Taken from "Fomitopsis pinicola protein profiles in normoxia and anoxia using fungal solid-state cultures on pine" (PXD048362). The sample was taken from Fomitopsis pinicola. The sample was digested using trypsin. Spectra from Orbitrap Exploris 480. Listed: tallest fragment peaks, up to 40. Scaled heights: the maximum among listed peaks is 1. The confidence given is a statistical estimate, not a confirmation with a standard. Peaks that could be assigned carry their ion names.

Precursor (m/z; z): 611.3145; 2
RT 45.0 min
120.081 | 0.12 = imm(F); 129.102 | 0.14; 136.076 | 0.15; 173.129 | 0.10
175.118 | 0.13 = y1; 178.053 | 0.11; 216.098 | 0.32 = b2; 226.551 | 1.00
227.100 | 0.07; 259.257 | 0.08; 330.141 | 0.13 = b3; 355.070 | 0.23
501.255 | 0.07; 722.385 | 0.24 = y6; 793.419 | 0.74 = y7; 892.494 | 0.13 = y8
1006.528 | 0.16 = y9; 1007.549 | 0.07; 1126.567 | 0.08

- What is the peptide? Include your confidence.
  TNNVAAFSIER
Confidence: 0.99
Alternatives: none close

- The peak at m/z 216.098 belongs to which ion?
  The ion b2 accounts for m/z 216.098: the first 2 residues (TN), charge 1+.

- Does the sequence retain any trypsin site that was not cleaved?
  No, none.